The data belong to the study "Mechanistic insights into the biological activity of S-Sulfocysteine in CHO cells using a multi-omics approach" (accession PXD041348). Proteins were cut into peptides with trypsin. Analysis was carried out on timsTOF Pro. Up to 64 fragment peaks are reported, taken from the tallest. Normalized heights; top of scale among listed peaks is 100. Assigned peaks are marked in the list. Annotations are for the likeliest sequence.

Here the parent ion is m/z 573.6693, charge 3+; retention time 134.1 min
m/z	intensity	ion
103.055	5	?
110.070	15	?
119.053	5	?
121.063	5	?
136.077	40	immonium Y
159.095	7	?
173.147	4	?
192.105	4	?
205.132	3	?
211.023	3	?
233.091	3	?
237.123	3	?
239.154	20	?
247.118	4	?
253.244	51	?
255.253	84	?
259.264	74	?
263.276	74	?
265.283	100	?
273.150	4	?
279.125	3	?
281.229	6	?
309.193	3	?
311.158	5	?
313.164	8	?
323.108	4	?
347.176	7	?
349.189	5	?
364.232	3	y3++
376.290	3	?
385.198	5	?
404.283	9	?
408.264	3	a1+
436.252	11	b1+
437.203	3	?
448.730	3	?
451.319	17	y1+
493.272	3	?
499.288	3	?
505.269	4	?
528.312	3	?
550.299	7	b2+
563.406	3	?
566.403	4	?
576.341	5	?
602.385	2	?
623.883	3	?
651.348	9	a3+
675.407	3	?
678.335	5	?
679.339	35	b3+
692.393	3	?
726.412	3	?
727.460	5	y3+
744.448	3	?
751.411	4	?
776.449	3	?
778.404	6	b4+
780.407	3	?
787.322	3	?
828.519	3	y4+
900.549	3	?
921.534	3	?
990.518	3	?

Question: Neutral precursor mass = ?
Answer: 1717.986 Da, which is the difference m/z − 1.00728 multiplied by 3.

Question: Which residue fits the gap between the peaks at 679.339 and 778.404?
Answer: A residue mass of 99.068, that of valine (V), matches the observed gap of 99.065.

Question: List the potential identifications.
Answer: [TMTpro]-MNEVLTYIK[TMTpro] (0.99)

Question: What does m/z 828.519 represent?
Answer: mz=828.519; ion=y4+; description=the last 4 residues (TYIK), charge 1+

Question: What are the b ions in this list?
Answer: b1, b2, b3 and b4.

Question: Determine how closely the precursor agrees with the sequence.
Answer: m/z calculated: 573.6717. Resulting error: -4.2 ppm.

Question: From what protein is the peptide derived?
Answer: ATP-binding cassette sub-family C member 5 (Abcc5, A0A9J7JGL1), residues 358 to 366 (shared; other genes: 1).